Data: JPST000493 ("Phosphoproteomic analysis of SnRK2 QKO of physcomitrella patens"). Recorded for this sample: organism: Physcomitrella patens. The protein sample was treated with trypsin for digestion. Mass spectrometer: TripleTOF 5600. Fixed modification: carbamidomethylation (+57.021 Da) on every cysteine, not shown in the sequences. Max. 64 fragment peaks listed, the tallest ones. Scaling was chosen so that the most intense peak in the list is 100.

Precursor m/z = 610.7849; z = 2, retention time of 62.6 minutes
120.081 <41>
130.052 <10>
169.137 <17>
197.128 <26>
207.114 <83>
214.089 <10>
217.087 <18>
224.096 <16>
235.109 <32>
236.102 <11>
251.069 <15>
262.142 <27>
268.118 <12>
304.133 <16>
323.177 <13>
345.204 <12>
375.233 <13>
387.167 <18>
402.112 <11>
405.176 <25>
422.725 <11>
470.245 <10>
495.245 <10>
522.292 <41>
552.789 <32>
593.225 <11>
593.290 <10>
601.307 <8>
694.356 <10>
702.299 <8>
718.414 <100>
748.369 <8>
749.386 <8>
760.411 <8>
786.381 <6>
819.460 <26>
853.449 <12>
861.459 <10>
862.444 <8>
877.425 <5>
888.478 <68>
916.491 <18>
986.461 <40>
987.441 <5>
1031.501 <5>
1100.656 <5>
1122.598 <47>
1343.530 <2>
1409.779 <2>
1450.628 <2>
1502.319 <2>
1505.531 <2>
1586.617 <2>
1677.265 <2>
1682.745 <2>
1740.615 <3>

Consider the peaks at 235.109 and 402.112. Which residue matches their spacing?
The distance between the peaks is 167.003, which fits the residue mass of serine (S) with phosphorylation, 166.998.

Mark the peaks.
y2 +DK 262.142
y4 +FI 522.292
y6 +PV 718.414
y7 +T 819.460
y8 +S[Phospho] 986.461
b2 +SF 235.109
b3 +S[Phospho] 402.112
y8-H3PO4 888.478
b3-H3PO4 304.133
b4-H3PO4 405.176
b6-H3PO4 601.307
b7-H3PO4 748.369
b8-H3PO4 861.459
a2 207.114
internal PV 197.128
immonium F 120.081

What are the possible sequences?
- SFS[Phospho]TPVFIDK (very high, 99%)